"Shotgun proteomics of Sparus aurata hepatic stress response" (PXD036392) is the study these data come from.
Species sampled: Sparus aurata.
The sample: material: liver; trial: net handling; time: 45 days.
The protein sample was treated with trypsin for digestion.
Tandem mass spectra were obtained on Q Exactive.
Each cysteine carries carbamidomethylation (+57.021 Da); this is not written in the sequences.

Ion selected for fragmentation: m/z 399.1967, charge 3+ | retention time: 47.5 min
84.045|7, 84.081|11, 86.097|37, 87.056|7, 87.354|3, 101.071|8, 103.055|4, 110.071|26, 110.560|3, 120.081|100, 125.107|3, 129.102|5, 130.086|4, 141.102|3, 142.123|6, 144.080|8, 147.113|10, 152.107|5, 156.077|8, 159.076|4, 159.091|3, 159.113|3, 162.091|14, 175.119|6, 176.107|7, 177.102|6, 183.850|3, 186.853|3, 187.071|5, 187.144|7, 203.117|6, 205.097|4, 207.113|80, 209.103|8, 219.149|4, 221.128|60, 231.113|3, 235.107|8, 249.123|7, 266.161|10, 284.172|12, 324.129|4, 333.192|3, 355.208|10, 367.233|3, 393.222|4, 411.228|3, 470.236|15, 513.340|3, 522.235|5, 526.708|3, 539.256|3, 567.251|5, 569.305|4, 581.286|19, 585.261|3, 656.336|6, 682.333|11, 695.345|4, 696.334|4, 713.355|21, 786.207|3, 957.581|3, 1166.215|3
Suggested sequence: SFTFGSVDAHK
ID confidence: very high
Mods: none | Molecular formula: C54H78N14O17 | Explained intensity: 66% | Bonds covered: 8 of 10 | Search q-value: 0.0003 | Source protein: Dipeptidyl peptidase 3 (DPP3, A0A671VIP8) | Neutral mass: 1194.568 Da | Residues whose order the peaks leave open: S1-F2, T3-F4
Matched peaks:
m/z 84.081: Imm-K-NH3
m/z 110.071: Imm-H
m/z 120.081: Imm-F
m/z 129.102: y1-H2O
m/z 130.086: y1-NH3
m/z 147.113: y1
m/z 159.076: int(DA-CO)
m/z 177.102: int(FG-CO)
m/z 187.071: int(DA)
m/z 205.097: int(FG)
m/z 207.113: a2
m/z 209.103: int(AH)
m/z 221.128: int(FT-CO)
m/z 231.113: int(FT-H2O)
m/z 235.107: b2
m/z 249.123: int(FT)
m/z 266.161: y2-H2O
m/z 284.172: y2
m/z 324.129: int(DAH)
m/z 355.208: y3
m/z 470.236: y4
m/z 522.235: b5-H2O
m/z 569.305: y5
m/z 656.336: y6
m/z 695.345: y7-H2O
m/z 696.334: y7-NH3
m/z 713.355: y7